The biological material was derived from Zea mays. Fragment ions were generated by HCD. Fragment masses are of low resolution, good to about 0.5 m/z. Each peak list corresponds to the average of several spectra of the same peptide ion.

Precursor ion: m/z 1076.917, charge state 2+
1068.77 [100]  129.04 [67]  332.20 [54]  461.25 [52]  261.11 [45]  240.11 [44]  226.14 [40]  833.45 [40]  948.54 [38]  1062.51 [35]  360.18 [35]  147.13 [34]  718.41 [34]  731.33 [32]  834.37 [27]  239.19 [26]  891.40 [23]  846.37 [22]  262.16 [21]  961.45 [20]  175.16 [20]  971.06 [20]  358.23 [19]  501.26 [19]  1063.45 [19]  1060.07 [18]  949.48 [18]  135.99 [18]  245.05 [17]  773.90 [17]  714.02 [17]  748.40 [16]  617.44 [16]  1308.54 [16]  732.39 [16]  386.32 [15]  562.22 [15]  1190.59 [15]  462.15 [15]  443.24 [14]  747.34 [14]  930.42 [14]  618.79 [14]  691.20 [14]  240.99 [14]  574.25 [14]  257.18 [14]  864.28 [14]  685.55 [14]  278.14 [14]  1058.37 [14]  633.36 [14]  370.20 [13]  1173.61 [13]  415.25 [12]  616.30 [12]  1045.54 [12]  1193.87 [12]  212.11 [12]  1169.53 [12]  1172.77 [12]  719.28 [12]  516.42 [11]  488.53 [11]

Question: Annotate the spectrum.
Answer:
147.13 y1 +K
261.11 y2 +N
332.20 y3 +A
461.25 y4 +E
718.41 y6 +EQ
833.45 y7 +D
948.54 y8 +D
386.32 b4
501.26 b5 +D
616.30 b6 +D
731.33 b7 +D
846.37 b8 +D
961.45 b9 +D
129.04 y1-H2O
443.24 y4-H2O
930.42 y8-H2O
1058.37 b10-H2O
358.23 a4
1068.77 precursor-NH3^2
462.15 y4 M+1
719.28 y6 M+1
732.39 b7 M+1
834.37 y7 M+1
949.48 y8 M+1

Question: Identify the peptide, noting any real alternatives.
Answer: KGSLDDDDDDEDDEQEANK
How sure: confident
Lower-ranked matches: none found